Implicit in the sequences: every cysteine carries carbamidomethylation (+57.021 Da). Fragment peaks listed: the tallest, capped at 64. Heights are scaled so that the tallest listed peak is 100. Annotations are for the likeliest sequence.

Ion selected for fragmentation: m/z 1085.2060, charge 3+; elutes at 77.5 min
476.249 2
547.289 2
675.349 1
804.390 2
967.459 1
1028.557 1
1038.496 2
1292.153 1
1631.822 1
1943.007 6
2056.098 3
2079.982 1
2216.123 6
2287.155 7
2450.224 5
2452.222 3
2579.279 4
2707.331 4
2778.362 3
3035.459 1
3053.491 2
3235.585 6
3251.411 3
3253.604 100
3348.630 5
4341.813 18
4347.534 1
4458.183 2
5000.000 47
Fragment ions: 1631.822: y15, 1943.007: y18, 2056.098: y19, 1028.557: y19²⁺, 2216.123: y20, 2287.155: y21, 2450.224: y22, 2579.279: y23, 2707.331: y24, 2778.362: y25, 3053.491: y27, 476.249: b4, 547.289: b5, 675.349: b6, 804.390: b7, 967.459: b8, 1038.496: b9, 3035.459: y27-H2O, 3253.604: p
Best match: LSQFAQEYACLPTLGYTHMQPAQLTTVGK - strong
Calculated mass: 3252.5948 Da
Precursor error: +0.4 ppm
Intensity explained: 64%
Backbone bonds with an ion: 10 of 28
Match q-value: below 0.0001
Order taken from the database: L1-S2, Q3-F4, P12-L14, G15-K29

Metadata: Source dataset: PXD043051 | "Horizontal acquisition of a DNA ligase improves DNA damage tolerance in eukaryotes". Source species: Adineta vaga. Peptides were generated by digestion with trypsin. Data acquired on timsTOF Pro.